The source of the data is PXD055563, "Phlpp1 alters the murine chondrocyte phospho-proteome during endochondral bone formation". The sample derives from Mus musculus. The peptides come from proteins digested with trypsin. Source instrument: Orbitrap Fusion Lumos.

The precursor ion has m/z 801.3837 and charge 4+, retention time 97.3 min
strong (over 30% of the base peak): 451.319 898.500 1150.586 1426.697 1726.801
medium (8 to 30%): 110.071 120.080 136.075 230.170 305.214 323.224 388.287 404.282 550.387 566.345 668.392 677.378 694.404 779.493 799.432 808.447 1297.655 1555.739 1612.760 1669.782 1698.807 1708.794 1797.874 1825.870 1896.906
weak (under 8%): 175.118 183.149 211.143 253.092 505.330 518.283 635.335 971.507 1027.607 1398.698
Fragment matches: [(1726.801, "b13"), (451.319, "y1"), (1150.586, "b7"), (1426.697, "b9"), (898.500, "b5"), (136.075, "immonium Y"), (799.432, "b4"), (566.345, "y2"), (1555.739, "b10"), (1825.870, "b14"), (1669.782, "b12"), (305.214, "cleaved tag"), (1896.906, "b15"), (1797.874, "a14"), (110.071, "immonium H"), (668.392, "b3"), (1612.760, "b11"), (1698.807, "a13"), (1297.655, "b8"), (120.080, "immonium F"), (694.404, "y3"), (1708.794, "b13-H2O"), (404.282, "b1"), (677.378, "y3-NH3"), (808.447, "y4"), (253.092, "int HD"), (505.330, "b2"), (518.283, "b6^2"), (1398.698, "a9"), (971.507, "y5")]
Peptide candidates:
- (+304.21)-VTYMVHDFEEGGGVAMGM(+15.99)YNQDK(+304.21) [tentative, 55%]
- (+304.21)-VTYMVHDFEEGGGVAM(+15.99)GMYNQDK(+304.21) [tentative, 45%]